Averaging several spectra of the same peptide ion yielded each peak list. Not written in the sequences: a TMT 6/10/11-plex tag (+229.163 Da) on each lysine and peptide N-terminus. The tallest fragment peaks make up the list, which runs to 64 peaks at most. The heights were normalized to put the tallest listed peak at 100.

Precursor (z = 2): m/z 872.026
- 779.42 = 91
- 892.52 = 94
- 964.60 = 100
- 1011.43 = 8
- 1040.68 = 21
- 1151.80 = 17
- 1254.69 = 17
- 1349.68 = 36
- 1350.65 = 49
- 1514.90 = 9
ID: YLSSVLFQSIK
Confidence: 0.90
Close rivals: -
Backbone bonds with an ion: 4 of 10
Protein: Cysteine synthase (P80608)
Matched peaks: 964.60 y6 | 1350.65 y10 | 779.42 b5 | 892.52 b6 | 1254.69 b9 | 1349.68 b10-H2O | 1011.43 a7

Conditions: The sample derives from Zea mays. Acquired with CID fragmentation. Expect fragment mass errors of up to 0.5 m/z.